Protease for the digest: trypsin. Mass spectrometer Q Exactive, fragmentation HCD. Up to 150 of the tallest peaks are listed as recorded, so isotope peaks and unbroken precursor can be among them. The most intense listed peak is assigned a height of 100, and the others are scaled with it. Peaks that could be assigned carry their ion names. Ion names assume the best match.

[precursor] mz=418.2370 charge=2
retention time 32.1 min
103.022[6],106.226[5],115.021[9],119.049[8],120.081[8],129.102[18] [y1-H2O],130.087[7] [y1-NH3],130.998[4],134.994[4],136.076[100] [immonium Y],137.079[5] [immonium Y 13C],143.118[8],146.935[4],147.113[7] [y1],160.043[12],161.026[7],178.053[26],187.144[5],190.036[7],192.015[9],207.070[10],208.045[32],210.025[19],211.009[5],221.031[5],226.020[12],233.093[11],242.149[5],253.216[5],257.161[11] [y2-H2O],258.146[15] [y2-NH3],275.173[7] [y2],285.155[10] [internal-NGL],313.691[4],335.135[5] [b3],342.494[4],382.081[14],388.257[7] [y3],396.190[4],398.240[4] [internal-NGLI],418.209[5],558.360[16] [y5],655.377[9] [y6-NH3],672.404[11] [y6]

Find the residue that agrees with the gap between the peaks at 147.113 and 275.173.
The spacing of 128.060 matches glutamine (Q), whose residue mass is 128.059.

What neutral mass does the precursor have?
Result 834.459 Da; calc: (m/z − 1.00728) × 2.

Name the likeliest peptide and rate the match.
YNGLIQK (prob. 0.99)

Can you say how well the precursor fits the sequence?
m/z calculated: 418.2373. Resulting error: -0.6 ppm.

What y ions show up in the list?
y1, y2, y3, y5 and y6.

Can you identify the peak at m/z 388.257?
m/z 388.257 is assigned as y3, that is, the last 3 residues (IQK), charge 1+.

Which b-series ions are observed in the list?
b3.